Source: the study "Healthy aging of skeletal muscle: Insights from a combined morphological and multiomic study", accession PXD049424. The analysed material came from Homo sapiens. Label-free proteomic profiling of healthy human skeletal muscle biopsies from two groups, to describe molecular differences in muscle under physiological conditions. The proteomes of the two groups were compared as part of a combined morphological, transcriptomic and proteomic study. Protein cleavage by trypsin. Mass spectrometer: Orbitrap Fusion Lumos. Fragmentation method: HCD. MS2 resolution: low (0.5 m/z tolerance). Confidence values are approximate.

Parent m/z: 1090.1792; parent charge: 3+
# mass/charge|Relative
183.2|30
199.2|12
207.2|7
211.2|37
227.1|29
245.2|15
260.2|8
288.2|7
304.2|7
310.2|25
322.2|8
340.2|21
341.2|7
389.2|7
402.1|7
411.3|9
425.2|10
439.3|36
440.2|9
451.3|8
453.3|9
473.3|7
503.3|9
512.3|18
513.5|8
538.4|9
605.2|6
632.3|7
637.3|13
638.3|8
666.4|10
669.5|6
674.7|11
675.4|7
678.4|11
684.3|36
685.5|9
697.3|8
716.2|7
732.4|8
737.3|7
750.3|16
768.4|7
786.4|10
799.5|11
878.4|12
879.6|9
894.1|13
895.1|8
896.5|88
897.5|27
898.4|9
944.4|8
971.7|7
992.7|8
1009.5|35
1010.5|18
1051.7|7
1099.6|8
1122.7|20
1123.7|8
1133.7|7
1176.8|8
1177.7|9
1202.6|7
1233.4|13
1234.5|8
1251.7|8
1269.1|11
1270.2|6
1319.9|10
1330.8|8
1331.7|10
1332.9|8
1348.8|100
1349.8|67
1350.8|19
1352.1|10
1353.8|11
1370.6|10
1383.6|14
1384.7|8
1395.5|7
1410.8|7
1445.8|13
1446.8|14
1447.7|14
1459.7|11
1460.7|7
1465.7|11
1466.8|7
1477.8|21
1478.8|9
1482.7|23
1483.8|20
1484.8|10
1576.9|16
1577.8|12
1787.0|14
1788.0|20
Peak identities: 207.2 is a(2), 260.2 is y(2), 304.2 is b(3)-H2O, 322.2 is b(3), 512.3 is y(4), 513.5 is y(4) M+1, 666.4 is y(6)-H2O, 684.3 is y(6), 685.5 is y(6) M+1, 799.5 is y(7), 878.4 is y(8)-H2O, 879.6 is y(8)-H2O M+1, 894.1 is y(16)²⁺, 896.5 is y(8), 897.5 is y(8) M+1, 1009.5 is y(9), 1010.5 is y(9) M+1, 1099.6 is b(7), 1122.7 is y(10), 1123.7 is y(10) M+1, 1251.7 is y(11), 1330.8 is y(12)-H2O, 1331.7 is y(12)-NH3, 1332.9 is y(12)-NH3 M+1, 1348.8 is y(12), 1349.8 is y(12) M+1, 1383.6 is b(10), 1384.7 is b(10) M+1, 1447.7 is b(24)²⁺, 1459.7 is y(13)-H2O, 1460.7 is y(13)-H2O M+1, 1465.7 is b(11)-NH3, 1466.8 is b(11)-NH3 M+1, 1477.8 is y(13), 1478.8 is y(13) M+1, 1482.7 is b(11), 1483.8 is b(11) M+1, 1576.9 is y(14), 1577.8 is y(14) M+1, 1787.0 is y(16)
Top hit: YASIC[+305.0682]QQNGIVPIVEPEILPDGDHDLK (confidence 0.75)
Measured neutral mass: 3267.516 Da